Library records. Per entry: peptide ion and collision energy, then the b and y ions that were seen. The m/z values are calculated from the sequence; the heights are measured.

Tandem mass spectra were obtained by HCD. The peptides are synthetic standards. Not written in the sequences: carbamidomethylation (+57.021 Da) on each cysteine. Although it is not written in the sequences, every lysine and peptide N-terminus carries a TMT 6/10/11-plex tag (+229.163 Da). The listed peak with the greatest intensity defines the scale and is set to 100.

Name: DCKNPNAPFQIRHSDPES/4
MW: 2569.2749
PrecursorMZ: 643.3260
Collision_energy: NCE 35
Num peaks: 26
106.050 8 y1
235.092 3 y2
332.145 27 y3
345.197 7 b1
431.746 15 b3++
447.172 1 y4
488.768 69 b4++
537.294 4 b5++
594.316 51 b6++
629.834 47 b7++
634.014 12 b12+++
656.818 2 y11++
678.361 1 b8++
679.700 4 b13+++
708.711 6 b14+++
747.053 100 b15+++
751.895 4 b9++
779.404 3 b16+++
815.924 3 b10++
822.418 4 b17+++
827.364 1 y7
872.466 1 b11++
940.448 2 y8
976.529 2 b4
1068.507 1 y9
1312.628 2 y11

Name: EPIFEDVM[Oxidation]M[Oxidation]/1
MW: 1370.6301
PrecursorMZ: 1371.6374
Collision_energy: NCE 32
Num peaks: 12
313.089 4 y2
359.213 43 b1
412.157 1 y3
456.266 10 b2
569.350 28 b3
716.418 22 b4
803.295 1 y6
845.461 26 b5
960.488 100 b6
1013.432 2 y8
1059.556 38 b7
1206.591 5 b8

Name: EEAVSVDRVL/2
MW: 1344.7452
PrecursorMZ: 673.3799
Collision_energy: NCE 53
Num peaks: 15
132.102 5 y1
231.170 16 y2
359.213 59 b1
387.271 34 y3
488.255 100 b2
502.298 2 y4
558.298 3 b8++
559.292 88 b3
601.367 1 y5
658.361 28 b4
688.399 2 y6
745.393 16 b5
844.461 1 b6
858.504 2 y8
959.488 3 b7

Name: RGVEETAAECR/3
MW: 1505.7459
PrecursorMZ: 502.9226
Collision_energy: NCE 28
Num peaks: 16
175.119 20 y1
222.150 5 b2++
335.150 50 y2
336.206 35 b4++
354.161 6 y6++
400.727 41 b5++
451.251 19 b6++
464.192 13 y3
486.769 36 b7++
522.288 40 b8++
535.229 33 y4
586.809 100 b9++
606.266 26 y5
666.824 25 b10++
707.314 20 y6
836.357 17 y7

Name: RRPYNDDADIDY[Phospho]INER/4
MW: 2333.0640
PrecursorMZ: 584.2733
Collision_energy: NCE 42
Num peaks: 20
175.119 39 y1
304.162 15 y2
344.524 10 b6+++
382.867 37 b7+++
386.271 3 b1
401.748 3 b4++
406.546 5 b8+++
418.204 53 y3
444.888 22 b9+++
458.769 8 b5++
516.283 37 b6++
531.289 30 y4
542.372 3 b2
573.796 69 b7++
609.315 16 b8++
666.828 100 b9++
723.370 3 b10++
774.318 20 y5
780.884 12 b11++
889.345 26 y6

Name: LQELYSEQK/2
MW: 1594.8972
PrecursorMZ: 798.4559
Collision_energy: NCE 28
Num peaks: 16
343.254 100 b1
376.276 63 y1
471.313 55 b2
504.334 73 y2
600.355 89 b3
633.377 30 y3
713.440 71 b4
720.409 86 y4
876.503 51 b5
883.472 78 y5
963.535 16 b6
996.556 44 y6
1092.578 34 b7
1125.599 30 y7
1220.636 19 b8
1253.657 43 y8

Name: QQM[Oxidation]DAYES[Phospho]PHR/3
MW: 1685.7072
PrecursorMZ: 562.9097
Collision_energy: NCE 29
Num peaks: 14
175.119 44 y1
205.119 13 y3++
312.178 13 y2
358.229 30 b1
409.231 51 y3
486.287 87 b2
576.229 21 y4
633.323 14 b3
705.272 17 y5
748.350 100 b4
819.387 92 b5
868.335 56 y6
982.450 16 b6
1054.399 14 y8

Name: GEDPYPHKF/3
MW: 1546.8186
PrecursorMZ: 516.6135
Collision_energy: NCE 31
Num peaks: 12
330.705 15 y3++
379.232 48 y4++
416.234 4 b2
460.763 4 y5++
509.290 18 y6++
513.248 2 b7++
523.344 27 y2
531.261 100 b3
628.314 16 b4
660.403 16 y3
757.456 35 y4
791.377 25 b5

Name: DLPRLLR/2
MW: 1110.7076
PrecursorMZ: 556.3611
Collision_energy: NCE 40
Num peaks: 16
175.119 76 y1
288.203 8 y2
327.724 9 y5++
345.197 100 b1
356.221 31 b4++
384.266 96 y6++
401.287 12 y3
412.763 6 b5++
458.281 55 b2
469.305 11 b6++
555.334 5 b3
557.388 2 y4
654.441 11 y5
711.435 9 b4
767.525 38 y6
824.519 5 b5

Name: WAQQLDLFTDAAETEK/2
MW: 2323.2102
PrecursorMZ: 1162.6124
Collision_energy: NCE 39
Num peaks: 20
376.276 93 y1
416.250 75 b1
487.287 58 b2
505.318 41 y2
606.366 49 y3
615.345 64 b3
735.409 13 y4
743.404 59 b4
806.446 27 y5
856.488 23 b5
877.483 61 y6
971.515 100 b6
992.510 15 y7
1084.599 26 b7
1093.557 25 y8
1231.667 13 b8
1240.626 18 y9
1353.710 15 y10
1447.742 13 b10
1581.821 11 y12

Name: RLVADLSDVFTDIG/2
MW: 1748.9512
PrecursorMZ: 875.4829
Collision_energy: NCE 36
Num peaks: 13
189.123 6 y2
492.806 2 b7++
550.319 100 b8++
599.853 23 b9++
669.461 2 b4
673.388 16 b10++
723.911 5 b11++
781.425 37 b12++
784.488 13 b5
1099.631 28 b8
1198.699 7 b9
1345.768 4 b10
1561.842 3 b12

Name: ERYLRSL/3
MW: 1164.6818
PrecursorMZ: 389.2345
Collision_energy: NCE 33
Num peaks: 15
132.102 28 y1
219.134 26 y2
244.663 6 y4++
258.161 100 b2++
326.195 11 y5++
339.692 30 b3++
359.213 51 b1
375.235 87 y3
396.234 41 b4++
404.245 27 y6++
474.285 16 b5++
488.319 79 y4
517.801 8 b6++
651.382 51 y5
791.461 4 b4

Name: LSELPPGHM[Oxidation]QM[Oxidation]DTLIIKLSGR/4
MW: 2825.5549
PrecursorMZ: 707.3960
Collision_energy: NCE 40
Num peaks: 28
175.119 12 y1
232.140 3 y2
319.172 5 y3
343.254 12 b1
395.261 3 y5++
430.286 9 b2
432.257 5 y4
451.803 4 y6++
508.345 5 y7++
530.803 11 b8++
559.329 86 b3
564.887 9 y8++
604.321 3 b9++
615.411 22 y9++
672.413 100 b4
672.924 10 y10++
746.442 2 y11++
769.466 12 b5
789.514 6 y5
810.471 4 y12++
866.518 2 b6
902.598 8 y6
923.540 26 b7
1015.683 6 y7
1060.599 2 b8
1128.767 3 y8
1229.814 4 y9
1344.841 3 y10

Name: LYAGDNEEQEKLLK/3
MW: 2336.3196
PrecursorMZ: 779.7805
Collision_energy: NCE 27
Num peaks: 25
343.254 64 b1
376.276 50 y1
480.355 50 y4++
489.360 23 y2
506.318 25 b2
544.876 15 y5++
577.355 18 b3
602.444 18 y3
608.905 37 y6++
634.376 3 b4
673.426 30 y7++
737.948 8 y8++
749.403 54 b5
794.969 100 y9++
863.446 4 b6
868.449 21 b11++
880.993 22 y11++
916.512 28 y12++
924.991 20 b12++
959.702 5 y4
981.533 21 b13++
992.489 8 b7
998.044 51 y13++
1121.531 11 b8
1378.632 3 b10